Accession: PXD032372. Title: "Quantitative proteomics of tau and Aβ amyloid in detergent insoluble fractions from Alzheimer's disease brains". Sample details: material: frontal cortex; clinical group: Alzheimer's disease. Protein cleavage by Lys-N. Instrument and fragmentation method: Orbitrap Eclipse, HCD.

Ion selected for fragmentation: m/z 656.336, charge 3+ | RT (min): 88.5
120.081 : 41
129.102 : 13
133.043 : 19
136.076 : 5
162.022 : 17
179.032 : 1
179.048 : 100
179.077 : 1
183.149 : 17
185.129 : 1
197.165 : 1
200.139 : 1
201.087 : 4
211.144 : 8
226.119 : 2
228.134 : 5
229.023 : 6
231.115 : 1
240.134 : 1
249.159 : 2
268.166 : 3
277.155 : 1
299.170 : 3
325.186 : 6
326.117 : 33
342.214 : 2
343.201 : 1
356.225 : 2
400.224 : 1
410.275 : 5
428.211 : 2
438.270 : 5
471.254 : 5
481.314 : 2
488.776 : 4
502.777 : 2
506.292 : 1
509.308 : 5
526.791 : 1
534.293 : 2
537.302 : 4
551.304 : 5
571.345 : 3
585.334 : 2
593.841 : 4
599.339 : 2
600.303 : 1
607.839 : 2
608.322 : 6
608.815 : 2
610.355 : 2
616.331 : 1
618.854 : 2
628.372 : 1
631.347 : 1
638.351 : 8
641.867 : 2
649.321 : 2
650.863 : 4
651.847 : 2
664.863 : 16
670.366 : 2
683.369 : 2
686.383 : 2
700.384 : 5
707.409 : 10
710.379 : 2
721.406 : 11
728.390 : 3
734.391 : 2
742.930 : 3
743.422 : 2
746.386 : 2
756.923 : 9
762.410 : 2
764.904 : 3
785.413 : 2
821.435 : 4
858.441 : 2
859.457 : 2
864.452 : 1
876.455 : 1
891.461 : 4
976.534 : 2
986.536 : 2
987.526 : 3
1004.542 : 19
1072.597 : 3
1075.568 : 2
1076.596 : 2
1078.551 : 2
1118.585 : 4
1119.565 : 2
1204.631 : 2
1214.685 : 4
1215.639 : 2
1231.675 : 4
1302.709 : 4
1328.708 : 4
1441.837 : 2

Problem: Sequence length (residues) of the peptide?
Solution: It has 17 residues.

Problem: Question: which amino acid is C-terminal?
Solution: Cysteine, i.e. C.

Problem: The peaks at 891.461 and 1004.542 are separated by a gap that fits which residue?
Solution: The two peaks differ by 113.081; this matches leucine or isoleucine (L/I), residue mass 113.084.

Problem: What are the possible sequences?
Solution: {"KNLDKEYLPIGGLAEFC[+57.0215]": "firm, 99%"}

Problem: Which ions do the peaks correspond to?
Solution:
* 120.081 = immonium F
* 133.043 = immonium C(cam)
* 136.076 = immonium Y
* 179.048 = y(1)+
* 183.149 = internal LP-CO
* 185.129 = internal LA
* 200.139 = internal NL-CO
* 201.087 = internal AE
* 211.144 = internal LP
* 226.119 = b(2)-NH3+
* 228.134 = internal NL
* 249.159 = internal YL-CO
* 268.166 = internal PIG
* 277.155 = internal YL
* 299.170 = internal GGLA
* 325.186 = internal PIGG
* 326.117 = y(2)+
* 356.225 = b(3)+
* 438.270 = internal PIGGL
* 471.254 = b(4)+
* 502.777 = b(8)++
* 509.308 = internal PIGGLA
* 534.293 = internal KEYL
* 551.304 = b(9)++
* 599.339 = b(10)-NH3++
* 607.839 = b(10)++
* 664.863 = b(12)++
* 710.379 = b(6)-H2O+
* 721.406 = b(13)++
* 728.390 = b(6)+
* 756.923 = b(14)++
* 821.435 = b(15)++
* 891.461 = b(7)+
* 986.536 = b(8)-H2O+
* 987.526 = b(8)-NH3+
* 1004.542 = b(8)+
* 1214.685 = b(10)+
* 1328.708 = b(12)+

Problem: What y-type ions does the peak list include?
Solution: y1 and y2.

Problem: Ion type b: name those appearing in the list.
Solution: b3, b4, b6, b7, b8, b9, b10, b12, b13, b14 and b15.

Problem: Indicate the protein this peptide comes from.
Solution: Aspartate aminotransferase, mitochondrial (GOT2, P00505), residues 90 to 106.